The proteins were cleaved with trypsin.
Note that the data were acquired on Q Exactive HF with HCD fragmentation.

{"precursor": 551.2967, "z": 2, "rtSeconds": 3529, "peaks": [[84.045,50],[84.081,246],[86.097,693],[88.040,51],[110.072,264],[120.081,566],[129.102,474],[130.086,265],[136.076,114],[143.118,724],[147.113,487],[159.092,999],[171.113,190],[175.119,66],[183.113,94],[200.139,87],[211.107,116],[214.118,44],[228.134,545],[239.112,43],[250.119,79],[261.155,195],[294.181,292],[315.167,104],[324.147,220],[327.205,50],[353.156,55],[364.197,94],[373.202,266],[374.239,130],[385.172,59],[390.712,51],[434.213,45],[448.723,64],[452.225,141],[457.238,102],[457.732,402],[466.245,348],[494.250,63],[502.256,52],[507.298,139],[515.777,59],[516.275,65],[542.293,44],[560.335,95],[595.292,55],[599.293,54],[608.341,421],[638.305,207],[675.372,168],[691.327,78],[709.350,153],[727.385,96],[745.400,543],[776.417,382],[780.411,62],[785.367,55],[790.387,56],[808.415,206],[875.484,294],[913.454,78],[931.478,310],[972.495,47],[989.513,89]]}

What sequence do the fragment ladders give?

Precursor (2+) at m/z 551.2967: neutral mass 1100.579 Da.

We read the y series from the C-terminus, starting from water plus a proton (19.018):
y1 147.113: +128.095 = K
y2 294.181: +147.068 = F
y4 507.298: +213.117 = a gap, perhaps G + R, or N + V
y5 608.341: +101.043 = T
y6 745.400: +137.059 = H
y7 931.478: +186.078 = W
Going from the last y ion to the whole peptide (MH+): 170.11 = a gap, perhaps A + V, or G + L/I

The b series is read from the N-terminus and starts from a proton (1.007):
b2 171.113: +170.106 = a gap, perhaps A + V, or G + L/I
b4 494.250: +323.137 = a gap, perhaps H + W
b5 595.292: +101.042 = T
b6 709.350: +114.058 = N
b7 808.415: +99.065 = V
From the last b ion to the whole peptide (MH+, less water): 275.16 = a gap, perhaps F + K

These singly charged ions give only part of the sequence: [170.106 Da]WHTNVFK.

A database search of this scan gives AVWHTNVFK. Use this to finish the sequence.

- AV: calculated 170.106, observed 170.106
Calculated mass 1100.577 Da; observed 1100.579 Da.

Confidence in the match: firm
Assigned peaks: y1+ 147.113 | y2+ 294.181 | y4+ 507.298 | y5+ 608.341 | y6+ 745.400 | y6++ 373.202 | y7+ 931.478 | y7++ 466.245 | y8++ 515.777 | b2+ 171.113 | b4+ 494.250 | b5+ 595.292 | b6+ 709.350 | b7+ 808.415 | y1-H2O+ 129.102 | y1-NH3+ 130.086 | y6-H2O+ 727.385 | y6-H2O++ 364.197 | y7-H2O+ 913.454 | y7-H2O++ 457.238 | y7-NH3++ 457.732 | b6-H2O+ 691.327 | b7-H2O+ 790.387 | a2+ 143.118 | a7+ 780.411 | prec-H2O++ 542.293 | int NV 214.118 | int HT 239.112 | int TNV 315.167 | int WH 324.147 | int HTN 353.156 | int HTNV 452.225 | imm. K-NH3 84.081 | imm. H 110.072 | imm. F 120.081 | imm. W 159.092 | y8++ isotope 516.275